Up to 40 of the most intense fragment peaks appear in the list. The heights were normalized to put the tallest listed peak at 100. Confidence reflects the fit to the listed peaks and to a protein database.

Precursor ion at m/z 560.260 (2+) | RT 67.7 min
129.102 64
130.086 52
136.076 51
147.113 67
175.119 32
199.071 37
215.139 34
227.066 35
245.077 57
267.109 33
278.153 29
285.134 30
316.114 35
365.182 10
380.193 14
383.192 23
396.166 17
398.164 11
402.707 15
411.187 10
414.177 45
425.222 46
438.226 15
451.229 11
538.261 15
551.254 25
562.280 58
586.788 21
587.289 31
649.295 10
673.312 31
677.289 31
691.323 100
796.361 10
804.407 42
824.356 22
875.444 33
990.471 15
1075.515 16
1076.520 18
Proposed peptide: EDAIEHFMK
P(correct): 0.99
Not ruled out: n/a
Monoisotopic mass: 1118.5066 Da
Matched intensity: 74%
Backbone bonds with an ion: 8 of 8
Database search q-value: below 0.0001
Protein's organism: Homo sapiens
Stretches of unproven order: none
Peak labels: y1-H2O 129.102; y1-NH3 130.086; y1 147.113; b2-H2O 227.066; b2 245.077; int. EH 267.109; y2 278.153; int. HF 285.134; b3 316.114; int. IEH 380.193; int. EHF-H2O 396.166; y6 2+ 402.707; b4-H2O 411.187; int. EHF 414.177; y3 425.222; y7 2+ 438.226; int. AIEH 451.229; precursor-H2O 2+ 551.254; y4 562.280; y5-H2O 673.312; b6-H2O 677.289; y5 691.323; y6 804.407; b7-H2O 824.356; y7 875.444; y8 990.471

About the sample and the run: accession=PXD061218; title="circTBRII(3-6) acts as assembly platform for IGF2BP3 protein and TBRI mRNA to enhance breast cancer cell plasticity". Species of origin: Homo sapiens. Sample conditions: strain: MDA-MB-231; material: cell lysate; extract: RNA pull-down with biotinylated antisense probe, on-bead tryptic digest. The protease used was trypsin. Instrument and fragmentation method: Orbitrap Exploris 480, HCD.